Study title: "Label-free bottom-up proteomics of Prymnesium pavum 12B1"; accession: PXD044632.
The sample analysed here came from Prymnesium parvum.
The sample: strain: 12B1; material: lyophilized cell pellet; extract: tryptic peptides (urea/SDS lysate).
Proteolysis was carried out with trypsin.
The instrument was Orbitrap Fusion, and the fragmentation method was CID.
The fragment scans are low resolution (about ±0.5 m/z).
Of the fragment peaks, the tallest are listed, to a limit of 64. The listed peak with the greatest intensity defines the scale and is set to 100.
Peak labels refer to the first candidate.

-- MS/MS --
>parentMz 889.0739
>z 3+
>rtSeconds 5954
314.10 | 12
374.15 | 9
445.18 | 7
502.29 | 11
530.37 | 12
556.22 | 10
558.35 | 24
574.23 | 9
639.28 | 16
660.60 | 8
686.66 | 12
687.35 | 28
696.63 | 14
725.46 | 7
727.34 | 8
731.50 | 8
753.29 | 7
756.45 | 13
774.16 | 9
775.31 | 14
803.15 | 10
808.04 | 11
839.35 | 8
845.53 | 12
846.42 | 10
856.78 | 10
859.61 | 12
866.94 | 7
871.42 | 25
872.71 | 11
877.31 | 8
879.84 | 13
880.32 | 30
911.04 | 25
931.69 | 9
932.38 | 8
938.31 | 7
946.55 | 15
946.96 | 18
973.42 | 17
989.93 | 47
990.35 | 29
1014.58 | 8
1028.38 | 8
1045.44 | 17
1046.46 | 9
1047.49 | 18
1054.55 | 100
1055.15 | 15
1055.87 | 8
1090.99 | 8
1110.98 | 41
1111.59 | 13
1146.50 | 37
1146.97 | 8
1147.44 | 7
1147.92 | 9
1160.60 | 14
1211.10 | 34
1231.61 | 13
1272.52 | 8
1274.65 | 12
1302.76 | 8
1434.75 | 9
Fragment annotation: y12^2 696.63; y16^2 911.04; y18^2 989.93; y19^2 1054.55; y20^2 1110.98; y21^2 1146.50; y22^2 1211.10; y22^3 808.04; b3 374.15; b4 445.18; b5 558.35; b6 687.35; b12 1274.65; y11-H2O 1302.76; b7-H2O 756.45; b8 or y23^3 845.53; y17^2 or a9 946.55
Call: MLEALESAEQATAITHEGQM[Oxidation]AFDR
Confidence: high
Modified residues: oxidation on M20
Chemical formula: C111H177N31O41S2
Monoisotopic mass: 2664.2160 Da
Mass error: -6.0 ppm
Explained intensity: 44%
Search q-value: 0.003
From protein: enoyl-CoA hydratase (AB1Y20_000089, A0AB34K5D5)
Location: 91-114
Protein's organism: Prymnesium parvum